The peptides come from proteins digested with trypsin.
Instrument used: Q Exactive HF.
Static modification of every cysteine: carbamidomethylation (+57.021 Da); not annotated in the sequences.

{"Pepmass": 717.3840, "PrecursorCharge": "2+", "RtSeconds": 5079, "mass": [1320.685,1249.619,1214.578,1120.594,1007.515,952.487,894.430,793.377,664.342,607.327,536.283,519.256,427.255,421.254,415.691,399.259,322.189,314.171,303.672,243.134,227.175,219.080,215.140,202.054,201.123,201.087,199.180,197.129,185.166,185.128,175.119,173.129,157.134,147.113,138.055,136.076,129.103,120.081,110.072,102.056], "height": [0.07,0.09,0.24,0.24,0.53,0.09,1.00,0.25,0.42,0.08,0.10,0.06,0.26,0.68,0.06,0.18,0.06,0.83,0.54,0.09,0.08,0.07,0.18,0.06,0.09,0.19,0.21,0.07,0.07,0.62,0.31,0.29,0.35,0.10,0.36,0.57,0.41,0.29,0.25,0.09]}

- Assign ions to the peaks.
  {"102.056": "imm E", "120.081": "imm F", "157.134": "a2", "175.119": "y1", "185.128": "b2", "197.129": "int IT-H2O", "199.180": "int LI-CO", "201.087": "int AE", "215.140": "int IT", "227.175": "int LI", "243.134": "int EL", "314.171": "b3", "322.189": "y2", "399.259": "a4", "421.254": "y3", "427.255": "b4", "519.256": "y4-NH3", "536.283": "y4", "607.327": "y5", "664.342": "y6", "793.377": "y7", "894.430": "y8", "1007.515": "y9", "1120.594": "y10", "1320.685": "y12"}

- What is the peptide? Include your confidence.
  IAELITEGAN[Deamidated]VFR (prob. 99%)

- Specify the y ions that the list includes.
  y1, y2, y3, y4, y5, y6, y7, y8, y9, y10 and y12.

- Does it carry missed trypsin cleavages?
  None were missed.